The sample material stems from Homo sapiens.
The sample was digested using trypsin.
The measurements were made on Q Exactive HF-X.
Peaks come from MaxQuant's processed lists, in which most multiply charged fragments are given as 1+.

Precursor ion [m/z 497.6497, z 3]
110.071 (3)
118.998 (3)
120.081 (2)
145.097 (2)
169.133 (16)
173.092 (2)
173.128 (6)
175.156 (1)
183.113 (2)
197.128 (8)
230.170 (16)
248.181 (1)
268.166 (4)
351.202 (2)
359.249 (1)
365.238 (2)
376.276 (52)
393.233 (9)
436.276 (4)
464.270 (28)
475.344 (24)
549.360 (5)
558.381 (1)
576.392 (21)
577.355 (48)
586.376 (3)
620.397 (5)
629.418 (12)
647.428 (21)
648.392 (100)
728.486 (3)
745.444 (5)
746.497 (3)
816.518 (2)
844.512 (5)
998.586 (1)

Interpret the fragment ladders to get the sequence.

Precursor m/z 497.6497 at 3+ works out to 1489.927 Da neutral mass.

y ladder, starting at 19.018 for water plus a proton, read from the C-terminus:
y1 376.276: +357.258 = K(+229.16)
y2 475.344: +99.068 = V
y3 576.392: +101.048 = T
y4 647.428: +71.036 = A
y5 746.497: +99.069 = V
Final y -> MH+: 744.44 = residues left unassigned

b series, read from the N-terminus, starting from a proton (1.007):
b1 393.233: +392.226 = Y with the terminal +229.16
b2 464.270: +71.037 = A
b3 577.355: +113.085 = L/I
b4 648.392: +71.037 = A
b5 745.444: +97.052 = P
b6 844.512: +99.068 = V

(tmt)-YALAPVATVK(tmt) matches; calculated mass 1489.927 Da. The steps do not tell L from I, so the letters chosen there are not shown by the ladders.

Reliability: 0.99
Matched peaks:
145.097 internal-AT-CO
169.133 internal-PV-CO
173.092 internal-AT
197.128 internal-PV
230.170 whole tag
268.166 internal-APV
359.249 y1-NH3
365.238 a1
376.276 y1
393.233 b1
436.276 a2
464.270 b2
475.344 y2
549.360 a3
558.381 y3-H2O
576.392 y3
577.355 b3
620.397 a4
629.418 y4-H2O
647.428 y4
648.392 b4
728.486 y5-H2O
745.444 b5
746.497 y5
816.518 a6
844.512 b6
998.586 b8-H2O